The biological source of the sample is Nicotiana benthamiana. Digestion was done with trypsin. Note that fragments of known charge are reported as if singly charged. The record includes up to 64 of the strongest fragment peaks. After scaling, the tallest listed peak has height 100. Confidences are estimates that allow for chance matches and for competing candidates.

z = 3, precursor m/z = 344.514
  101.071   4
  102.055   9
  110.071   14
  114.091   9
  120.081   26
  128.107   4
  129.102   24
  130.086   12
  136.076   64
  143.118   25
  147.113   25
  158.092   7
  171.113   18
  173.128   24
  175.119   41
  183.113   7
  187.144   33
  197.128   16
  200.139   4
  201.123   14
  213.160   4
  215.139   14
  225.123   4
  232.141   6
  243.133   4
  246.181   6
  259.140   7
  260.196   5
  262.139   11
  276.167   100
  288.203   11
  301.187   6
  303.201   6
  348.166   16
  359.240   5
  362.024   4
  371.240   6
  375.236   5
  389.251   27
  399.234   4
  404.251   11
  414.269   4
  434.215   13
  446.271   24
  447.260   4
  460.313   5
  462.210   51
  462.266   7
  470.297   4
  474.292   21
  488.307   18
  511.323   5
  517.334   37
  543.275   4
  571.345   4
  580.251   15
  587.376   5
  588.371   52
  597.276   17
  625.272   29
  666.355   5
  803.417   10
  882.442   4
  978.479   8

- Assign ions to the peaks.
  175.119 y1, 276.167 y2, 389.251 y3, 666.355 y5, 803.417 y6, 158.092 y1-NH3, 259.140 y2-NH3, 371.240 y3-H2O, 348.166 b3-H2O, 462.210 b4-H2O, 625.272 b5-H2O, 102.055 a1, 201.123 a2, 187.144 int(LT-CO), 197.128 int(LT-H2O), 215.139 int(LT), 110.071 imm H, 136.076 imm Y

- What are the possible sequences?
  EVHNYLTR (99%)

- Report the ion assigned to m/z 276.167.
  Peak m/z 276.167 -> y2: the last 2 residues (TR), charge 1+.

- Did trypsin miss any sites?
  Missed sites: 0.

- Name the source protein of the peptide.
  Proteasome subunit beta (LOC104235618, A0A1U7XMK7, Nicotiana sylvestris), residues 109 to 116 (other genes whose proteins hold it: 5).

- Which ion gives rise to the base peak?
  Identity of m/z 276.167: y2 - the last 2 residues (TR), charge 1+.